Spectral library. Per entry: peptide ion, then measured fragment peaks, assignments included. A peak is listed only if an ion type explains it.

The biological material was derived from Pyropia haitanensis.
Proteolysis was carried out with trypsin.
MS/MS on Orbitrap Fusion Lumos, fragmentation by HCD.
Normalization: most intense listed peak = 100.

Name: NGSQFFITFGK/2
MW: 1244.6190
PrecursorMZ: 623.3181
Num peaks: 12
120.080 30 Imm-F
129.101 52 y(1)-H2O
172.072 51 b(2)
204.135 62 y(2)
241.095 39 b(3)-H2O
351.201 84 y(3)
452.251 96 y(4)
565.337 72 y(5)
712.409 59 y(6)
859.468 100 y(7)
970.510 49 y(8)-NH3
1074.569 54 y(9)
Certainty: 99%

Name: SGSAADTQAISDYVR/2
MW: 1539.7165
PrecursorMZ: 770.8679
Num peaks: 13
175.120 20 y(1)
214.083 32 b(3)-H2O
232.094 22 b(3)
285.122 16 b(4)-H2O
437.252 39 y(3)
639.310 46 y(5)
752.404 49 y(6)
823.433 49 y(7)
951.488 36 y(8)
1052.548 67 y(9)
1167.584 100 y(10)
1238.596 39 y(11)
1239.600 42 y(11) isotope
Certainty: 99%

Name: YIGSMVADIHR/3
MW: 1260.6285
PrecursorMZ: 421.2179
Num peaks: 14
136.075 100 Imm-Y
158.093 6 y(1)-NH3
175.119 28 y(1)
249.160 41 a(2)
258.092 19 int. GSM-H2O
276.102 6 int. GSM
277.149 6 b(2)
306.163 6 y(5)(2+)
312.181 11 y(2)
425.264 25 y(3)
540.288 20 y(4)
611.329 66 y(5)
710.393 36 y(6)
841.447 6 y(7)
Certainty: 99%